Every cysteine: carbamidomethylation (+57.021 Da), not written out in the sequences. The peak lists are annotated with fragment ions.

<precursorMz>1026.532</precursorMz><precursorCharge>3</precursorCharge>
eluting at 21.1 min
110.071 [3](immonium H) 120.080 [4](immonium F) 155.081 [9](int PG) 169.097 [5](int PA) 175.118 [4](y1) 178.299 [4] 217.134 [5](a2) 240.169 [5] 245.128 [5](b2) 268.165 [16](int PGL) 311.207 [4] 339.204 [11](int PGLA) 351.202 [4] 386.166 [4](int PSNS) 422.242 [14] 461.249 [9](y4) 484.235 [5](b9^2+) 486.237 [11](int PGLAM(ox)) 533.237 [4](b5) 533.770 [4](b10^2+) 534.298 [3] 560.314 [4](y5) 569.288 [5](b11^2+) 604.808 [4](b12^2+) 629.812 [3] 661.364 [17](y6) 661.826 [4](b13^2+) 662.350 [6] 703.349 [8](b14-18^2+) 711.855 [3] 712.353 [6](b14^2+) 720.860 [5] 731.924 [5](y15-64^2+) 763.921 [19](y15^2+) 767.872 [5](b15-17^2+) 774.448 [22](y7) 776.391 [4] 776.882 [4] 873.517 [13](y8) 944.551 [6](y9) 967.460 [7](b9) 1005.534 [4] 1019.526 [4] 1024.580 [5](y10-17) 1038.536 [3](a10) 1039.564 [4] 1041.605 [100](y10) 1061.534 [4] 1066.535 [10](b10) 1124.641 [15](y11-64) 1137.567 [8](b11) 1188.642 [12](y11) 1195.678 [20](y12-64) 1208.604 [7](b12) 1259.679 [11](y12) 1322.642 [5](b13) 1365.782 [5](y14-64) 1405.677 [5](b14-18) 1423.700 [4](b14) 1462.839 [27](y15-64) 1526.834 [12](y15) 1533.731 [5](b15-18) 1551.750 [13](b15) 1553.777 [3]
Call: FPSNSPVTHVAANTQPGLAM(ox)PAVITVTANR - near certain
Theoretical neutral mass: 3076.5764 Da | Cleavages seen: 19 of 29 | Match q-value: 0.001 | From protein: Lipopolysaccharide-responsive and beige-like anchor protein (Lrba, Q9ESE1) | Order not fixed by the main ion series: F1-P2, S3-S5, P6-H9, P16-L18, T27-N29

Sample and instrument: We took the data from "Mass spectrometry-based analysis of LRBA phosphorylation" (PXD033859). In terms of species, the sample is from Mus musculus. Anti-Myc bead pull-down, SDS-PAGE gel band excision, reduction/alkylation, digestion with trypsin, chymotrypsin or elastase, C18 nanoLC, Orbitrap Fusion Lumos data-dependent MS/MS. Sample details: strain: HEK293T; extract: trypsin digest. The digestion used trypsin. Tandem mass spectra were obtained on Orbitrap Fusion Lumos.